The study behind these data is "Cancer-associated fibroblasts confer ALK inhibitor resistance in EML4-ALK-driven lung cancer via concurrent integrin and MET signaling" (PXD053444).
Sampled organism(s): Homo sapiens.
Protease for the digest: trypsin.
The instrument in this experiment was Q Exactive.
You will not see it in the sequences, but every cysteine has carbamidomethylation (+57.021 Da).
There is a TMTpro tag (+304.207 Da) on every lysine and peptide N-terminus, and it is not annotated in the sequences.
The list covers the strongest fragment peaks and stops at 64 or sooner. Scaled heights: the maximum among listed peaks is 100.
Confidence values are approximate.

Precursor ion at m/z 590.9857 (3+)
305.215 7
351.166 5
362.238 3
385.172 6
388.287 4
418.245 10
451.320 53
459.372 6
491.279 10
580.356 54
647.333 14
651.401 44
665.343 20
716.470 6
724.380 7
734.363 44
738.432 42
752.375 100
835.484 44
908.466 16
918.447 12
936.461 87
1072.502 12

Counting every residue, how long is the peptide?
The peptide is 12 residues long.

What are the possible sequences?
- GESSSPSPSAEK - high, 99%

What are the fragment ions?
305.215: tag ion | 362.238: b1 | 385.172: PSAE internal | 418.245: y5++ | 451.320: y1 | 491.279: b2 | 647.333: b4-H2O | 651.401: y3 | 665.343: b4 | 724.380: a5 | 734.363: b5-H2O | 738.432: y4 | 752.375: b5 | 835.484: y5 | 908.466: a7 | 918.447: b7-H2O | 936.461: b7